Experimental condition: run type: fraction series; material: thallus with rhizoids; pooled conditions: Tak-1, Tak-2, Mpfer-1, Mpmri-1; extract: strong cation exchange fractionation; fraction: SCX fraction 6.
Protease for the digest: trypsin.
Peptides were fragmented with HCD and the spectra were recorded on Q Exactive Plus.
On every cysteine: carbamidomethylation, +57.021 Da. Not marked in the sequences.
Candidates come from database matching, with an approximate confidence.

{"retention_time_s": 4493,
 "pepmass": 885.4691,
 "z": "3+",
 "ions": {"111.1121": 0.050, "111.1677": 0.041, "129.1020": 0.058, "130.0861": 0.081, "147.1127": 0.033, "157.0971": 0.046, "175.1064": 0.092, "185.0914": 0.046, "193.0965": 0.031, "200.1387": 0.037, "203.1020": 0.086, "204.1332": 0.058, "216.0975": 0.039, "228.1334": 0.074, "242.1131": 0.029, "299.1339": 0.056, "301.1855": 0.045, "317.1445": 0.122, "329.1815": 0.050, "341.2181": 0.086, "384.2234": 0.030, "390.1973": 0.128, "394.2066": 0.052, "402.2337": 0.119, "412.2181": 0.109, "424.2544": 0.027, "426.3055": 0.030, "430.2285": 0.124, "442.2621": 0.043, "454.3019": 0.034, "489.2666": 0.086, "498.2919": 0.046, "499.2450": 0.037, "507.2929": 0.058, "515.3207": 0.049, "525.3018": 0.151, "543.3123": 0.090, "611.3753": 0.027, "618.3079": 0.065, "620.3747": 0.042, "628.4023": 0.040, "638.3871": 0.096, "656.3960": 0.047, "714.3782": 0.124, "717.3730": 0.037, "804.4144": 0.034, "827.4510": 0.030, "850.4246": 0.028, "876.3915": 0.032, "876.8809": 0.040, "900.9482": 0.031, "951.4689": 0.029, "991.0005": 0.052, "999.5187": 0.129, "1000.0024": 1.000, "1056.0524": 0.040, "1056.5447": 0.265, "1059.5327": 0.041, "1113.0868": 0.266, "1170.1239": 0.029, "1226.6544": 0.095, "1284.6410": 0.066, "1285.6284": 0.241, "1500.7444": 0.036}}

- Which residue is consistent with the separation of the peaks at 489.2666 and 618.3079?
  A difference of 129.0413 is observed; it matches glutamate (E), residue mass 129.0426.

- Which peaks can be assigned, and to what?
  129.10 y1-H2O, 130.09 y1-NH3, 147.11 y1, 157.10 internal-VG, 175.11 a2, 185.09 b2-H2O, 203.10 b2, 204.13 y2, 216.10 internal-QS, 228.13 internal-GGI, 242.11 b3-H2O, 299.13 b4-H2O, 317.14 b4, 329.18 internal-TGGI, 341.22 internal-GGIL, 390.20 y4, 402.23 a5, 412.22 b5-H2O, 430.23 b5, 489.27 y5, 515.32 a6, 525.30 b6-H2O, 543.31 b6, 618.31 y6, 628.40 a7, 638.39 b7-H2O, 656.40 b7, 717.37 y7, 850.42 y17 2+, 900.95 y18 2+, 951.47 y19 2+, 991.00 y20-H2O 2+, 1000.00 y20 2+, 1056.54 y21 2+, 1059.53 y11, 1113.09 y22 2+, 1226.65 y25 2+, 1285.63 y13, 1500.74 y15

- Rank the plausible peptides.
  TTGGILLPTTAQSKPQ[Deamidated]GGEVVEVGEGK [fairly high] / TTGGILLPTTAQ[Deamidated]SKPQGGEVVEVGEGK [very low]